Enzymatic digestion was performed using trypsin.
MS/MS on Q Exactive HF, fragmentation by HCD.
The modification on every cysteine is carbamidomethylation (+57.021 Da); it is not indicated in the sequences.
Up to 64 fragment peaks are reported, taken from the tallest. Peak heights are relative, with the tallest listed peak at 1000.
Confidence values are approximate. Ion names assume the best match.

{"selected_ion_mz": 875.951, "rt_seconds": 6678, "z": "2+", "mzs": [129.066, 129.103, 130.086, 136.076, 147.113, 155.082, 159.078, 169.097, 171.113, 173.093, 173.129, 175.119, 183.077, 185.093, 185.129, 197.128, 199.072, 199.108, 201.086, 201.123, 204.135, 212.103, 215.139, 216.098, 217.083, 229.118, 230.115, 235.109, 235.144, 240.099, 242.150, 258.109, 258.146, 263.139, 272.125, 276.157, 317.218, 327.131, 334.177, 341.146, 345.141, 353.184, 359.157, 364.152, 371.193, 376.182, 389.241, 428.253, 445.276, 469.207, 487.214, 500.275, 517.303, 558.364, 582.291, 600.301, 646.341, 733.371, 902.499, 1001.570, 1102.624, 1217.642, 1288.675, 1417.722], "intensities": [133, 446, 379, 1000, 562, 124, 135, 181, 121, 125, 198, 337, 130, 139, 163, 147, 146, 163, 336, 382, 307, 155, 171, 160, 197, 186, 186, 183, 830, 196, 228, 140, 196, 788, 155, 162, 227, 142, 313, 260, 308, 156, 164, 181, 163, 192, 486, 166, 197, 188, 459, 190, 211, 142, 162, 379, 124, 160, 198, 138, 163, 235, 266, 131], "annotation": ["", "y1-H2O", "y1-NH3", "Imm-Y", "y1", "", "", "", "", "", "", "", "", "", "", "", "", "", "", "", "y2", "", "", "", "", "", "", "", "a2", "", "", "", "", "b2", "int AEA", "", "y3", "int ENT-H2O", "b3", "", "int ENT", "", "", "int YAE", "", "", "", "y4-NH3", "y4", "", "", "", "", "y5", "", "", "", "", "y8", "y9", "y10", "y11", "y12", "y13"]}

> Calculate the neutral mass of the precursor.
1749.887 Da, obtained as 2 × (m/z − 1.00728).

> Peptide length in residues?
A total of 16 residues.

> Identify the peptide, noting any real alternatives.
VYAEADTVENTLQLGK
Confidence: almost certain

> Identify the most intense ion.
The peak at m/z 136.076 comes from Imm-Y, that is, the immonium ion of tyrosine.

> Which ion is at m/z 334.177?
m/z: 334.177 | Ion: b3 | Description: the first 3 residues (VYA), charge 1+

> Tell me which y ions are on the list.
y1, y2, y3, y4, y5, y8, y9, y10, y11, y12 and y13.

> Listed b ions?
b2 and b3.